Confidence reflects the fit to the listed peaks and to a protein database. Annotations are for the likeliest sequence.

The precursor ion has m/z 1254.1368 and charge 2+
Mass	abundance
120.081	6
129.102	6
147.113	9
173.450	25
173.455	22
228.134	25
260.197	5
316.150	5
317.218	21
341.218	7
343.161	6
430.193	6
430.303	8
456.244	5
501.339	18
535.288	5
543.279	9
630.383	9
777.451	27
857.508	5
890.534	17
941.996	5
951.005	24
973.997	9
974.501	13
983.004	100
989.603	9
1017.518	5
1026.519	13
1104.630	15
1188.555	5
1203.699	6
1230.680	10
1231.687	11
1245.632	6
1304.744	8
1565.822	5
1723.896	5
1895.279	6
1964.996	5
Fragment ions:
y1	147.113
y2	260.197
y3	317.218
y4	430.303
y5	501.339
y6	630.383
y7	777.451
y8	890.534
y9	989.603
y10	1104.630
y11	1203.699
y12	1304.744
y14	1565.822
y16	1723.896
y19	1964.996
y19++	983.004
y20++	1026.519
b2	228.134
b3	341.218
b4	456.244
b5	543.279
y1-H2O	129.102
y19-CH4SO++	951.005
y19-H2O++	973.997
y20-H2O++	1017.518
precursor-NH3++	1245.632
LDS internal	316.150
NLD internal	343.161
NLDS internal	430.193
F immonium	120.081
y19-H2O++ M+1	974.501
Likeliest peptide: LNLDSPGSGTNM[Oxidation]TVDVIFEALGIK
How sure: secure, 99%
Modifications: oxidation on M12; Molecular formula: C109H179N27O38S; Monoisotopic mass: 2506.2625 Da; Mass error: -1.4 ppm; Matched intensity: 81%; Bonds covered: 18 of 23; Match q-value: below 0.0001; Neutral mass: 2506.259 Da; Residues whose order the peaks leave open: L1-N2, P6-S8, G9-T10, N11-M12

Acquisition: Species listed for the study: Sulfurospirillum multivorans and Sulfurospirillum cavolei NBRC 109482. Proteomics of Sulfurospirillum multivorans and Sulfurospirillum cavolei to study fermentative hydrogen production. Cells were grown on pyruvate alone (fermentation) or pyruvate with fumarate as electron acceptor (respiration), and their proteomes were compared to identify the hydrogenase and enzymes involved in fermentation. Sample conditions: material: cells; extract: crude extract, short SDS gel cleanup. Protein digestion was performed with trypsin. Peptides were fragmented with HCD and the spectra were recorded on Orbitrap Fusion.